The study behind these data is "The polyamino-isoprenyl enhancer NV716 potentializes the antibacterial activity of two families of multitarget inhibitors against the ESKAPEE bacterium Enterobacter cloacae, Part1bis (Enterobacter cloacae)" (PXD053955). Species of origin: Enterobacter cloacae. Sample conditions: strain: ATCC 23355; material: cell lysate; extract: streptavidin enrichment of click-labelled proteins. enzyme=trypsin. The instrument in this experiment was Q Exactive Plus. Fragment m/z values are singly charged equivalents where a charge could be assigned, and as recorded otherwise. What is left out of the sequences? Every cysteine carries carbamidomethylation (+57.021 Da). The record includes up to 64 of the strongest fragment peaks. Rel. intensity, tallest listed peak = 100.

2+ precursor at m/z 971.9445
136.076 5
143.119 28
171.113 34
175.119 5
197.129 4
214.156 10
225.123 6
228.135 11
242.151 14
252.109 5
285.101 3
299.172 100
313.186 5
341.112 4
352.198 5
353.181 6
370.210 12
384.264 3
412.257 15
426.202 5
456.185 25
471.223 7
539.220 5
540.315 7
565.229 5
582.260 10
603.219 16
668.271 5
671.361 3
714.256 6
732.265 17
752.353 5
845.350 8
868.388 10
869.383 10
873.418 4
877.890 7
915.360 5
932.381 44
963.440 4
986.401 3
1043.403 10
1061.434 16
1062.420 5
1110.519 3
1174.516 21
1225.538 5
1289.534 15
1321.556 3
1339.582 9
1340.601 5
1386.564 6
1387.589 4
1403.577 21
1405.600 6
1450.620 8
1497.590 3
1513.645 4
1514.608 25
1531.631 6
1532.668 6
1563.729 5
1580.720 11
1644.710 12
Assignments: 456.185 y4, 603.219 y5, 732.265 y6, 845.350 y7, 932.381 y8, 1061.434 y9, 1174.516 y10, 1289.534 y11, 1403.577 y12, 1531.631 y13, 1644.710 y14, 171.113 b2, 299.172 b3, 412.257 b4, 540.315 b5, 539.220 y5-CH4SO, 714.256 y6-H2O, 868.388 y8-CH4SO, 915.360 y8-NH3, 1043.403 y9-H2O, 1225.538 y11-CH4SO, 1339.582 y12-CH4SO, 1386.564 y12-NH3, 1514.608 y13-NH3, 1580.720 y14-CH4SO, 877.890 y15-H2O++, 752.353 b7-NH3, 143.119 a2, 384.264 a4, 963.440 precursor-NH3++, 214.156 QL-CO internal, 228.135 VQ internal, 242.151 QL internal, 252.109 HN internal, 285.101 M[Oxidation]H internal, 370.210 QLQ internal, 471.223 LQND internal
Top hit: AVQLQNDLESLEM[Oxidation]HNEG
Estimated probability: 99%
Modified residues: oxidation on M13
Monoisotopic mass: 1941.8738 Da
Precursor error: +0.3 ppm
Share of listed intensity explained: 80%
Protein: Amidophosphoribosyltransferase (purF, A0A2T4XWX2)
Position in protein: 489-505
Taxon: Enterobacter cloacae
Observed mass: 1941.874 Da
Residues whose order the peaks leave open: A1-V2, H14-G17